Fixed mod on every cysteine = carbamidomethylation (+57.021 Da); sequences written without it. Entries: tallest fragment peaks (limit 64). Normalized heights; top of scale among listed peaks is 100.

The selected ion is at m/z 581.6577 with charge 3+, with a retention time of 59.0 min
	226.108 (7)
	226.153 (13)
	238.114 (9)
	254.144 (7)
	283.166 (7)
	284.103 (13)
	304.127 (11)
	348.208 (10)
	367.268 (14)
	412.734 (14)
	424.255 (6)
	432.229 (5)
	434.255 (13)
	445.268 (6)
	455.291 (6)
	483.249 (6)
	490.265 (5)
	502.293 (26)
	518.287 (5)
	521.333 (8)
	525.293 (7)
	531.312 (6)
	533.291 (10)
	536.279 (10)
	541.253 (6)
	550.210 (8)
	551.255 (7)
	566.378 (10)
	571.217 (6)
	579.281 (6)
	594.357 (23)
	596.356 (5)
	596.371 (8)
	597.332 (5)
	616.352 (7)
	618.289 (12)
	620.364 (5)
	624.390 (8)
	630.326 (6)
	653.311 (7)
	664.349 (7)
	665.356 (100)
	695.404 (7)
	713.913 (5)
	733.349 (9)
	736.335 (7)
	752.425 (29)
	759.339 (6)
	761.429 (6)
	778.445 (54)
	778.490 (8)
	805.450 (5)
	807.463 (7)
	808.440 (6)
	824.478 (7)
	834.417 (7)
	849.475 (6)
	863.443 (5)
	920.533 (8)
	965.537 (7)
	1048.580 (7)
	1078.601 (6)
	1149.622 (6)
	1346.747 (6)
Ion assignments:
ion	m/z
y6+	665.36
y7+	778.45
b9+	752.43
y5+	502.29
b7+	594.36
b8+	695.40
y11+	1048.58
b12+	965.54
y8+	849.48
y4+	445.27
y12+	1149.62
b10-H2O+	805.45
Sequence: IGGIGPVTGAAAIYGQAVK - 0.90
Modified residues: none
Monoisotopic mass: 1741.9727 Da
Matched intensity: 41%
Backbone bonds with an ion: 8 of 18
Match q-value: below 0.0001
Measured neutral mass: 1741.951 Da

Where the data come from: Proteolytic enzyme: trypsin.